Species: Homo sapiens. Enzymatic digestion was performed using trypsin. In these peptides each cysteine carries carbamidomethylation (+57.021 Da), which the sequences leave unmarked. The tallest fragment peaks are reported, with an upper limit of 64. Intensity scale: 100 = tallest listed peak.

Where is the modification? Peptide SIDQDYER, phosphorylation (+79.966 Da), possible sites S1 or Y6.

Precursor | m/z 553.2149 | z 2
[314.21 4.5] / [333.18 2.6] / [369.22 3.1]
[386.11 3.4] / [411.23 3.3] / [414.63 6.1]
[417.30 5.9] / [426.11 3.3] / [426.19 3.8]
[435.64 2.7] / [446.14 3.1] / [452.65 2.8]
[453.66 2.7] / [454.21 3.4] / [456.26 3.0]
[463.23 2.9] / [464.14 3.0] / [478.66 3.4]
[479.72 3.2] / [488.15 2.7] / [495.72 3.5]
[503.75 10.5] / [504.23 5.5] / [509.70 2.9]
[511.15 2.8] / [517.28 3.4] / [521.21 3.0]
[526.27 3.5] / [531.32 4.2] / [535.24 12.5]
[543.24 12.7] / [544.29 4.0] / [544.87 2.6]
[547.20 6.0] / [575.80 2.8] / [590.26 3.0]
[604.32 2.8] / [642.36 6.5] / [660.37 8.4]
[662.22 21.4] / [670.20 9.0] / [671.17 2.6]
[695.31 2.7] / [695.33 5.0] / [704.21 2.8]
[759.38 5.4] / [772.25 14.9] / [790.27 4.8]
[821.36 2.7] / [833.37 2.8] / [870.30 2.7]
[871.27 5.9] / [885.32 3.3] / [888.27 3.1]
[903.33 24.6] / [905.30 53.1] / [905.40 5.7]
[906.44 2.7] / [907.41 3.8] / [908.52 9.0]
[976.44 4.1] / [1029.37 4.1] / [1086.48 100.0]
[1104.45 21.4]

The modification sits at Y6, so the peptide is SIDQDY(ph)ER. Ion evidence (y3 at 547.20, y4 at 662.22 and y6 at 905.30) fits Y6, not S1.

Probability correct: 99%
Ions assigned: b4-H2O at 426.19, prec-H3PO4++ at 504.23, y7++ at 509.70, y3 at 547.20, y4 at 662.22, y5 at 790.27, y6-NH3 at 888.27, y6 at 905.30